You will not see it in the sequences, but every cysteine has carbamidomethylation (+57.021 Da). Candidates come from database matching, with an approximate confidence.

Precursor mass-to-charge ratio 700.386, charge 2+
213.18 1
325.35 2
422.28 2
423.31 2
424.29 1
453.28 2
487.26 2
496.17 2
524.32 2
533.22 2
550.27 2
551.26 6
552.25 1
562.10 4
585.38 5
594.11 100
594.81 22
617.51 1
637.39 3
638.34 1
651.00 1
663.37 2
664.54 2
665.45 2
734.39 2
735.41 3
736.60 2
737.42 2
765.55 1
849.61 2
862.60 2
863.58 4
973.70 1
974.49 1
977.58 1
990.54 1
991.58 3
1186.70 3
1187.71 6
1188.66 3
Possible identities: {"VIPVQQAIQM[+15.9949]Q[+0.9840]K": 0.80, "VIPVQQAIQ[+0.9840]M[+15.9949]QK": 0.15}
Positional isomers that this scan does not fully resolve.
Source protein: Uncharacterized protein (A0A8D0JYD7); Location: 14-25; Taxon: Sus scrofa
Fragment assignments (first sequence):
213.18 1 n/a
325.35 2 n/a
422.28 2 n/a
423.31 2 n/a
424.29 1 n/a
453.28 2 n/a
487.26 2 n/a
496.17 2 n/a
524.32 2 n/a
533.22 2 n/a
550.27 2 n/a
551.26 6 y4
552.25 1 y4 13C
562.10 4 n/a
585.38 5 n/a
594.11 100 y10^2
594.81 22 n/a
617.51 1 n/a
637.39 3 a6
638.34 1 n/a
651.00 1 n/a
663.37 2 n/a
664.54 2 y5
665.45 2 n/a
734.39 2 n/a
735.41 3 y6
736.60 2 n/a
737.42 2 n/a
765.55 1 n/a
849.61 2 b8
862.60 2 n/a
863.58 4 y7
973.70 1 n/a
974.49 1 n/a
977.58 1 n/a
990.54 1 n/a
991.58 3 y8
1186.70 3 n/a
1187.71 6 y10
1188.66 3 y10 13C

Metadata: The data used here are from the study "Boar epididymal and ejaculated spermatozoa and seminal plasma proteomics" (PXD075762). The sample derives from Sus scrofa domesticus. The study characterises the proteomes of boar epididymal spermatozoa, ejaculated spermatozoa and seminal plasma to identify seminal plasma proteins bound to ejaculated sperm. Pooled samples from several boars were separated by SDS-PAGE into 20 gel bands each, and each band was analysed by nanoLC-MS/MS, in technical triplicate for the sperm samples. Sample details: strain: Pietrain; material: epididymal spermatozoa; health: mature fertile; fraction: gel band 17; extract: SDS extraction, SDS-PAGE in-gel tryptic digest. The digestion used trypsin. The fragmentation method was CID, and the measurements were made on LTQ Orbitrap Velos. Expect fragment mass errors of up to 0.5 m/z.